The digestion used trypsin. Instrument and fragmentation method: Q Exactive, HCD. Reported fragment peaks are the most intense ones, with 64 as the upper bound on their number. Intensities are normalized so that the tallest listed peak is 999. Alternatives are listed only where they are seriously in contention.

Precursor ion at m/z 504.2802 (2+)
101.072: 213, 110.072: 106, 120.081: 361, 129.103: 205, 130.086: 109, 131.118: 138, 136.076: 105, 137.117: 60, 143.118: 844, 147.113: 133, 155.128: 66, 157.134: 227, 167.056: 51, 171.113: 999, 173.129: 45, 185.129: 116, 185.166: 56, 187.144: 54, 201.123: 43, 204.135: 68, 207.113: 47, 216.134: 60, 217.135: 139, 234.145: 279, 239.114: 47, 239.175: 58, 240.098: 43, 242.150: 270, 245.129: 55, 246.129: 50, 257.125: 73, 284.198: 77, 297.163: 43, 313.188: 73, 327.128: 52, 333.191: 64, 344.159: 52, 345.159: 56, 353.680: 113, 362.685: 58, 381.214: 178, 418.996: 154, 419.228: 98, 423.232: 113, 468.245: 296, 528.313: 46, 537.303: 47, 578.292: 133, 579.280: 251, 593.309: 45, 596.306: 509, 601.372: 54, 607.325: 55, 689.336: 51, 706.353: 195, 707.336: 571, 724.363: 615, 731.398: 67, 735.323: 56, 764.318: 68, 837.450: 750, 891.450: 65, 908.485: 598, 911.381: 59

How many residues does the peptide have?
Its length is 9 residues.

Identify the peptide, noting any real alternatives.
{"VALQQSFSK": "99%"}

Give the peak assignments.
101.072 Imm-Q
120.081 Imm-F
129.103 y1-H2O
130.086 y1-NH3
143.118 a2
147.113 y1
157.134 internal AL-CO
171.113 b2
185.129 internal AL
216.134 y2-H2O
234.145 y2
242.150 internal LQ
257.125 internal QQ
284.198 b3
313.188 internal ALQ
344.159 internal QQS
353.680 y6-H2O++
362.685 y6++
381.214 y3
419.228 y7++
468.245 y4
578.292 y5-H2O
579.280 y5-NH3
596.306 y5
706.353 y6-H2O
707.336 y6-NH3
724.363 y6
837.450 y7
908.485 y8

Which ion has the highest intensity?
The ion b2 gives the peak at m/z 171.113; it corresponds to the first 2 residues (VA), charge 1+.